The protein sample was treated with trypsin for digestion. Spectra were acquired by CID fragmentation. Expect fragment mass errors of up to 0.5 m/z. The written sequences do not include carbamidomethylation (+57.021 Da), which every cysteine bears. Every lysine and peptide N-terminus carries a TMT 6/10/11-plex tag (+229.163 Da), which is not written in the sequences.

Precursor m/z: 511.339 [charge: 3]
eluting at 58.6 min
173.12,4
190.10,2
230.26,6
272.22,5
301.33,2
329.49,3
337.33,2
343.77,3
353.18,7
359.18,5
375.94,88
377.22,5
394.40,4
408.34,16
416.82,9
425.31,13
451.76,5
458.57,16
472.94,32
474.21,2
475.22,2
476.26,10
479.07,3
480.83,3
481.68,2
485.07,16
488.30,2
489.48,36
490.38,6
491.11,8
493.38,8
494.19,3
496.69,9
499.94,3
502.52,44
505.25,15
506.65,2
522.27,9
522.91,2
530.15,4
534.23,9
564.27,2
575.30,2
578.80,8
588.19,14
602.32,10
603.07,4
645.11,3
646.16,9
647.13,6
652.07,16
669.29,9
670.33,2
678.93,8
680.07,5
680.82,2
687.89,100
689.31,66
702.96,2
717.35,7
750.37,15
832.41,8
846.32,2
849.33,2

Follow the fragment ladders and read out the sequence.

The precursor has m/z 511.339 and charge 3+, which gives a neutral mass of 1530.995 Da.

From the C-terminus, the y series, with water plus one proton (19.018) as its origin:
y1 375.94: +356.92 = K(+229.16)
y2 489.48: +113.54 = L/I
y3 588.19: +98.71 = V
y4 717.35: +129.16 = E
y5 846.32: +128.97 = E
MH+ - last y ion: 685.68 = perhaps K(+229.16) + V, after taking off the terminal +229.16 (order unknown)

Putting the steps together: <685.68>EEVLK. This is not a full sequence. I and L are not distinguished.

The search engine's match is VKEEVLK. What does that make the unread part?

685.68 Da is [+229.1629]-VK[+229.1629], whose residues add up to 685.489.
Total: 1530.995 Da calculated, 1530.995 Da from the precursor.

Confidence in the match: very likely
Fragment assignments:
* 375.94 = y1
* 489.48 = y2
* 588.19 = y3
* 717.35 = y4
* 846.32 = y5
* 602.32 = y6++
* 408.34 = b3++
* 472.94 = b4++
* 522.27 = b5++
* 578.80 = b6++
* 669.29 = b2-NH3
* 505.25 = p-H2O+++
* 490.38 = y2 isotope
* 670.33 = b2-NH3 isotope